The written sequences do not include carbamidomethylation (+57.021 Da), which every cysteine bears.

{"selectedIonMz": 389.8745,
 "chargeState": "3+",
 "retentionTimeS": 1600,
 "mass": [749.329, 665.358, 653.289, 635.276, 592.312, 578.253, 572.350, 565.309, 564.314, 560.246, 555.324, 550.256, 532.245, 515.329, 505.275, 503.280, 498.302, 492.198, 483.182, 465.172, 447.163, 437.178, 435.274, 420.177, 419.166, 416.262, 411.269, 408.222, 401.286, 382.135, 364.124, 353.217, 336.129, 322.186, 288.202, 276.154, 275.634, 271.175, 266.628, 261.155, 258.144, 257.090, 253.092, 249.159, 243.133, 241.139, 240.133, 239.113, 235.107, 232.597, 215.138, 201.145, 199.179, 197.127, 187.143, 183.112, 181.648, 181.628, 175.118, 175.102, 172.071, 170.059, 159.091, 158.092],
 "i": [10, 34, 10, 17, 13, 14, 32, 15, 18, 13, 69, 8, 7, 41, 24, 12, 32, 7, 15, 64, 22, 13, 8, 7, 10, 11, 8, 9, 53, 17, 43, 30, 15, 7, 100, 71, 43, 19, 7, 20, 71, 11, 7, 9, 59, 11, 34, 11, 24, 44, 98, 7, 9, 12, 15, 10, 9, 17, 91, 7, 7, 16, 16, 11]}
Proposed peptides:
#1 EDHTLGNLIR | almost certain, 99%
PTMs: none | Chemical formula: C49H82N16O17 | Monoisotopic mass: 1166.6044 Da | Precursor mass error: -2.3 ppm | Explained intensity: 50% | Backbone bonds with an ion: 7 of 9 | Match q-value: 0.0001 | Protein: DNA-directed RNA polymerase II subunit RPB11 (RPB11, P38902) | Position in protein: 38-47 | Organism: Saccharomyces cerevisiae | Precursor neutral mass: 1166.602 Da
Peak identities:
- y1-17, 158.092
- int(GN), 172.071
- y1, 175.118
- int(TL-28), 187.143
- int(TL-18), 197.127
- y3^2+, 201.145
- int(TL), 215.138
- int(HT), 239.113
- int(DH), 253.092
- y2-17, 271.175
- y2, 288.202
- b3-18, 364.124
- b3, 382.135
- y3, 401.286
- b4-18, 465.172
- b4, 483.182
- y4-17, 498.302
- y4, 515.329
- y5-17, 555.324
- y5, 572.350
- b5-18, 578.253
- b6-18, 635.276
- b6, 653.289

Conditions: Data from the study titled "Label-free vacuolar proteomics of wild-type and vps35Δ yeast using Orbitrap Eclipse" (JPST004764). The analysed material came from Saccharomyces cerevisiae. Conditions of this sample: strain: BY4741; material: isolated vacuoles; genotype: vps35 deletion; time: stationary phase. Digestion of the proteins employed trypsin. Mass spectrometer Orbitrap Eclipse, fragmentation HCD.